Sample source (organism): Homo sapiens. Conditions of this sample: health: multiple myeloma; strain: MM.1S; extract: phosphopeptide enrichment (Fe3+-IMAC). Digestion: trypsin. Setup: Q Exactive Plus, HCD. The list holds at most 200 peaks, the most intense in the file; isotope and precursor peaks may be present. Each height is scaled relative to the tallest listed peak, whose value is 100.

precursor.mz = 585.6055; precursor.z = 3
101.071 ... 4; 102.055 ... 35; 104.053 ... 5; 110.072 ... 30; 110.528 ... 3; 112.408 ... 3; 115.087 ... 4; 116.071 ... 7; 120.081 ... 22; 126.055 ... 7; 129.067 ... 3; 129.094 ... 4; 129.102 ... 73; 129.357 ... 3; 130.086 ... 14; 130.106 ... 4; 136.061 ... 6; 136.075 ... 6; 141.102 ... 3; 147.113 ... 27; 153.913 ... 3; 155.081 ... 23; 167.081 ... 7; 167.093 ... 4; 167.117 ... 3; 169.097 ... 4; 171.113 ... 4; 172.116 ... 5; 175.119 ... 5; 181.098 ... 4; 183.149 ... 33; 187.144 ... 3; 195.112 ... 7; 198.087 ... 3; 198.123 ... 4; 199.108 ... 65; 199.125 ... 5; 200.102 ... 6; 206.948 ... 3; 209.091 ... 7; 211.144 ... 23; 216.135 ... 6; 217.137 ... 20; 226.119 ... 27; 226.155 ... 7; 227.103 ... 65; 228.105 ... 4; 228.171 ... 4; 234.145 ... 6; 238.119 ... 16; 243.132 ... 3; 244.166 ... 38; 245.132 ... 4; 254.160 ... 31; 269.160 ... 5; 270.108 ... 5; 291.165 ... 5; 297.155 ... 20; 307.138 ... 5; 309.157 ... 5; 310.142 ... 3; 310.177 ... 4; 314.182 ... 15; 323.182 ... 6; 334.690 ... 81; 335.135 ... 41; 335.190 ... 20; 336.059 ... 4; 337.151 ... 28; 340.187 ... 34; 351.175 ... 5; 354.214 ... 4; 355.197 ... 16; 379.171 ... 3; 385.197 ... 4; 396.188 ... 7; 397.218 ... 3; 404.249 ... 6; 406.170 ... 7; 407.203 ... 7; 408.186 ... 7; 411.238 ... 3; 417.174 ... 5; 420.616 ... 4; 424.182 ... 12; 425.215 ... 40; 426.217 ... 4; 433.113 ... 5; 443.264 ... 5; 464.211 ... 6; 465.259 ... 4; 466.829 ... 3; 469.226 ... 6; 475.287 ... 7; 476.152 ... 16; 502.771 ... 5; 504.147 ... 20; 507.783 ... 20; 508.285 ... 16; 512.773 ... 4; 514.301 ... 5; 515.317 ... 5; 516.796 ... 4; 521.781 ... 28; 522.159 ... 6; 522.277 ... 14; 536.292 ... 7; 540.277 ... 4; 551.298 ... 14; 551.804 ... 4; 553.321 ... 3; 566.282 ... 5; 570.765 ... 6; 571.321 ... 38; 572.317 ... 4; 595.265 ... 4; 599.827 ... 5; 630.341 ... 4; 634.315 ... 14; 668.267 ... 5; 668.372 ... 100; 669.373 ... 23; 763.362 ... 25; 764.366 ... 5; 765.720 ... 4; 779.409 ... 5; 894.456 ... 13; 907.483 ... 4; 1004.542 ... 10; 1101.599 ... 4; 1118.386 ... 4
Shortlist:
- EGS[Phospho]PAPLEPEPGAAQPK: 99%
Modifications: phosphorylation on S3
Matched intensity: 46%
Bond coverage: 8 of 16
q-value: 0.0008
Protein: Forkhead box protein K2 (FOXK2, Q01167)
Order taken from the database: E1-A5, P6-E8, P9-E10, A14-Q15
Annotation:
y7 668.372
y7^2 334.690
y1-18 129.102
internal PGAAQ 425.215
y2 244.166
y6 571.321
a1 102.055
internal PLE 340.187
internal PGA 226.119
y1 147.113
b8-98 763.362
y7 M+1 669.373
internal AQP 297.155
y7^2 M+1 335.190
b5-18 504.147
y3-17 355.197
b7-98 634.315
y1-17 130.086
y9 894.456
b5-98 424.182
y2-18 226.155
internal LEPE 469.226
internal GAA 200.102
b5 522.159
y5 514.301
b4-18 433.113
b8-98 M+1 764.366
y4 443.264
internal PLEPE 566.282
y8-18 779.409
y3-18 354.214
b3-18 336.059
y1-18 M+1 130.106
internal PGAAQ M+1 426.217
Imm-Q 101.071